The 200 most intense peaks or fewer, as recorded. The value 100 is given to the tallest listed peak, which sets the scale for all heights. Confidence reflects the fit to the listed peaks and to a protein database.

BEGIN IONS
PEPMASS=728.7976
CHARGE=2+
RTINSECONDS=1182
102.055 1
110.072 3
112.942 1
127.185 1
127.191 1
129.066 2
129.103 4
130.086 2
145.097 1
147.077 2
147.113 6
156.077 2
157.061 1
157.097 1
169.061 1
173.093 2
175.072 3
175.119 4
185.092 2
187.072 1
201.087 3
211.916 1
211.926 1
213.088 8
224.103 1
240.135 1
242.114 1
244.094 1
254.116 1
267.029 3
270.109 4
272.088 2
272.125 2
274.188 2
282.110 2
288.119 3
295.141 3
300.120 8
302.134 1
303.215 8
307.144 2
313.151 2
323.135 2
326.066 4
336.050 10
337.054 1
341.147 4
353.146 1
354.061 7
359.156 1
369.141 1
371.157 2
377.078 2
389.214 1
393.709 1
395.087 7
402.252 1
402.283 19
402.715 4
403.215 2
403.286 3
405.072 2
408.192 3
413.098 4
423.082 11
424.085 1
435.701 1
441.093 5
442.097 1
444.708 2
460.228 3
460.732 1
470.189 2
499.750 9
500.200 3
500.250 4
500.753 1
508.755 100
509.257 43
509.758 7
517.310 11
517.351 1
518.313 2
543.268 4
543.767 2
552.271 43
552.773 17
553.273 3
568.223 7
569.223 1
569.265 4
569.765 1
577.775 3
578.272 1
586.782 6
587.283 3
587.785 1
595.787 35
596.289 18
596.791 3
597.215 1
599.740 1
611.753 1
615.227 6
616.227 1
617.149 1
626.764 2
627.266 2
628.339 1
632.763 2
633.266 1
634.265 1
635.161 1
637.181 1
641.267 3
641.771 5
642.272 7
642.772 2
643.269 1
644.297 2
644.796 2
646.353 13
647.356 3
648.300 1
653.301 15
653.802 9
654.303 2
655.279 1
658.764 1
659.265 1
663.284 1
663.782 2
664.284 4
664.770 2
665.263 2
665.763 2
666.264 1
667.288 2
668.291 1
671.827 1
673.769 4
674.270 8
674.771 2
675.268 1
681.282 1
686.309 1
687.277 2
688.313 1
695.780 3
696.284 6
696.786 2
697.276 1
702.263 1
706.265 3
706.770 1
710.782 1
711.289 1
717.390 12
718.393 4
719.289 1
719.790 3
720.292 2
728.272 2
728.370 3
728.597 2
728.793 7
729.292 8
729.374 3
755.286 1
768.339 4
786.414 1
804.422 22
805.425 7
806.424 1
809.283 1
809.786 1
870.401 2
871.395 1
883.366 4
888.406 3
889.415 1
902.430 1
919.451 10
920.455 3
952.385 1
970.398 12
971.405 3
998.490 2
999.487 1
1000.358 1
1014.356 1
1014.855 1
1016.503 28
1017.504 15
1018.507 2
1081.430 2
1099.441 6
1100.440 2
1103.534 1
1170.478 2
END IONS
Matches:
* C[+47.9847]DSSPDSAEDVRK, probability 90%
Molecular formula: C54H89N17O28S; Calculated mass: 1455.5784 Da; Protein match: Alpha-2-HS-glycoprotein (AHSG, P12763); Protein positions: 132-144; Observed mass: 1455.581 Da; Order not fixed by the main ion series: none
Fragment ions:
* 102.055 = Imm-E
* 129.103 = y1-H2O
* 130.086 = y1-NH3
* 147.077 = int(SS-CO)
* 147.113 = y1
* 157.061 = int(SS-H2O)
* 157.097 = int(SP-CO)
* 173.093 = int(AE-CO)
* 175.072 = int(SS)
* 185.092 = int(SP)
* 201.087 = int(AE)
* 213.088 = int(PD)
* 254.116 = int(SSP-H2O)
* 267.029 = b2
* 270.109 = int(SAE-H2O)
* 272.125 = int(SSP)
* 282.110 = int(SPD-H2O)
* 288.119 = int(SAE)
* 300.120 = int(SPD)
* 303.215 = y2
* 326.066 = a3
* 336.050 = b3-H2O
* 337.054 = b3-H2O 13C
* 354.061 = b3
* 371.157 = int(PDSA)
* 393.709 = y7-H2O^2
* 402.283 = y3
* 402.715 = y7^2
* 403.215 = y7^2 13C
* 403.286 = y3 13C
* 413.098 = a4
* 423.082 = b4-H2O
* 424.085 = b4-H2O 13C
* 441.093 = b4
* 442.097 = b4 13C
* 460.228 = y8^2
* 460.732 = y8^2 13C
* 499.750 = y9-H2O^2
* 500.200 = int(PDSAE)
* 500.250 = int(EDVR)
* 508.755 = y9^2
* 509.257 = y9^2 13C
* 509.758 = y9^2 13C2
* 517.310 = y4
* 518.313 = y4 13C
* 543.268 = y10-H2O^2
* 543.767 = y10-H2O^2 13C
* 552.271 = y10^2
* 552.773 = y10^2 13C
* 553.273 = y10^2 13C2
* 586.782 = y11-H2O^2
* 587.283 = y11-H2O^2 13C
* 587.785 = y11-H2O^2 13C2
* 595.787 = y11^2
* 596.289 = y11^2 13C
* 596.791 = y11^2 13C2
* 615.227 = int(PDSAED)
* 616.227 = int(PDSAED) 13C
* 628.339 = y5-H2O
* 635.161 = b6-H2O
* 644.297 = y12-H2O^2
* 644.796 = y12-H2O^2 13C
* 646.353 = y5
* 647.356 = y5 13C
* 653.301 = y12^2
* 653.802 = y12^2 13C
* 654.303 = y12^2 13C2
* 717.390 = y6
* 718.393 = y6 13C
* 719.790 = p-H2O^2
* 720.292 = p-H2O^2 13C
* 786.414 = y7-H2O
* 804.422 = y7
* 805.425 = y7 13C
* 806.424 = y7 13C2
* 902.430 = y8-NH3
* 919.451 = y8
* 920.455 = y8 13C
* 998.490 = y9-H2O
* 999.487 = y9-H2O 13C
* 1016.503 = y9
* 1017.504 = y9 13C
* 1018.507 = y9 13C2
* 1103.534 = y10

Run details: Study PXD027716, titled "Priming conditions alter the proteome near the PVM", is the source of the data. Sample source (organism): Mus musculus. The sample: strain: T. gondii ME49 expressing GFP and luciferase; material: bone marrow-derived dendritic cells; treatment: Toxoplasma gondii infection; time: 2 h post-infection. Proteins were cut into peptides with trypsin. The instrument in this experiment was Q Exactive HF; ions were fragmented by HCD.